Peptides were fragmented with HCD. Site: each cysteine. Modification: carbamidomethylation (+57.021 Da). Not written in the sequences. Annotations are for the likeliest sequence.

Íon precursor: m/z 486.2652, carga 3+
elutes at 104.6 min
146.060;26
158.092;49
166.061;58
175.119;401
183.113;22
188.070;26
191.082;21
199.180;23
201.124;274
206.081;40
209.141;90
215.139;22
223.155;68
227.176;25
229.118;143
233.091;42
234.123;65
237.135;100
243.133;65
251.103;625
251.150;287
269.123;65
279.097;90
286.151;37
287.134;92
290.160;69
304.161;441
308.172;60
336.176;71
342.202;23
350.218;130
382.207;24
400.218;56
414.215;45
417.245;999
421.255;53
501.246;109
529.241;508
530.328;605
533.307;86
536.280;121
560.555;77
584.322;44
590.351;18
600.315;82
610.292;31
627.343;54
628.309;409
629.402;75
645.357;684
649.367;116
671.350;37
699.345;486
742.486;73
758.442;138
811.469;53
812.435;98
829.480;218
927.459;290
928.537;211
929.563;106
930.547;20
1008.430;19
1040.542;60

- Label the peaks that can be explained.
  175.119,y1 +R
304.161,y2 +E
417.245,y3 +L
530.328,y4 +L
645.357,y5 +D
758.442,y6 +L
829.480,y7 +A
533.307,y9^2 +HV
279.097,b2 +DY
529.241,b4 +LH
628.309,b5 +V
699.345,b6 +A
812.435,b7 +L
927.459,b8 +D
1040.542,b9 +L
158.092,y1-NH3
286.151,y2-H2O
287.134,y2-NH3
400.218,y3-NH3
627.343,y5-H2O
811.469,y7-H2O
610.292,b5-H2O
251.103,a2
501.246,a4
600.315,a5
671.350,a6
199.180,int(LL-CO)
201.124,int(LD-CO)
209.141,int(HV-CO)
215.139,int(LE-CO)
223.155,int(LH-CO)
227.176,int(LL)
229.118,int(LD)
237.135,int(HV)
243.133,int(LE)
251.150,int(LH)
308.172,int(HVA)
342.202,int(LDL)
350.218,int(LHV)
414.215,int(YLH)
421.255,int(LHVA)

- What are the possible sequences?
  {"DYLHVALDLLER": "firm, 99%"}

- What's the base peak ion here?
  m/z: 417.245 | Ion: y3 | Description: the last 3 residues (LER), charge 1+